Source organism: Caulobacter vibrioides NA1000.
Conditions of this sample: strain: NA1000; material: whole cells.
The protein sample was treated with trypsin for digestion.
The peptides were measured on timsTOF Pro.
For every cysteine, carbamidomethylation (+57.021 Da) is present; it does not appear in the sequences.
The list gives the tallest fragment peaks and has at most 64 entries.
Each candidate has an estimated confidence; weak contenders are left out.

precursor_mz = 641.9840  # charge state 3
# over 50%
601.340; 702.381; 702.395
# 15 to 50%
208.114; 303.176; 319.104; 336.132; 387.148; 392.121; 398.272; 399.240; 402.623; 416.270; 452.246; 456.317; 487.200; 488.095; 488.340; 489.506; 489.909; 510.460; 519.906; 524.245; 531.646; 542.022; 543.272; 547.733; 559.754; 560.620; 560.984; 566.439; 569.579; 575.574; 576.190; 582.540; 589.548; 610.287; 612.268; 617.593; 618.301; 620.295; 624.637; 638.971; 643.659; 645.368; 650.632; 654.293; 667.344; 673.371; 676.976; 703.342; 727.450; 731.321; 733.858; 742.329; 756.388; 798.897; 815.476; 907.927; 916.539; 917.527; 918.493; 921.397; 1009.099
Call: TKGCVGSCASTLTANLGAR [90%]
Modifications: only the fixed ones; Elemental formula: C76H134N26O28S2; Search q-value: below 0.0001; Species: Caulobacter vibrioides; Order not shown by the fragments: T1-A9, A14-L16, G17-R19
Fragment assignments: 303.176 = y3; 601.340 = y6; 702.395 = y7; 815.476 = y8; 916.539 = y9; 921.397 = b9; 399.240 = y4-NH3